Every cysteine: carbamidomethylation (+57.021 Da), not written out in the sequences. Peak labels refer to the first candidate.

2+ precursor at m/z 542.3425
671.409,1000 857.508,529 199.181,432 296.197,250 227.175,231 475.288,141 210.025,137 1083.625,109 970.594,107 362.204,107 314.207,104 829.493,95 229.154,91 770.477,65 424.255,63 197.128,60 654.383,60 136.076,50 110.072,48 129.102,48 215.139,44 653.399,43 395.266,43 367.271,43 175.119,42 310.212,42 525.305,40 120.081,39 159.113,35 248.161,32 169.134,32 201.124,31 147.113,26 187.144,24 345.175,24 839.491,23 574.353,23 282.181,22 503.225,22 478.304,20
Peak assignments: 147.113 [y1], 248.161 [y2], 362.204 [y3], 475.288 [y4], 574.353 [y5], 671.409 [y6], 770.477 [y7], 857.508 [y8], 970.594 [y9], 227.175 [b2], 314.207 [b3], 129.102 [y1-H2O], 345.175 [y3-NH3], 653.399 [y6-H2O], 654.383 [y6-NH3], 839.491 [y8-H2O], 296.197 [b3-H2O], 395.266 [b4-H2O], 199.181 [a2], 169.134 [VP-CO internal], 197.128 [VP internal], 201.124 [LS internal], 310.212 [PVL internal], 424.255 [PVLN internal], 525.305 [PVLNT internal]
Top candidate: ILSVPVLNTK
Est. probability: 99%
Elemental formula: C50H90N12O14
Theoretical neutral mass: 1082.6699 Da
Precursor error: +0.5 ppm
Share of listed intensity explained: 81%
Cleavages seen: 9 of 9
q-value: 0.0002
Species: Acanthamoeba castellanii
Neutral mass: 1082.670 Da

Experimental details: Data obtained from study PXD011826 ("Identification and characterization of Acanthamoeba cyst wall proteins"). The biological source of the sample is Acanthamoeba castellanii str. Neff. Sample details: strain: Neff; material: purified mature cyst walls. Cleaved with trypsin.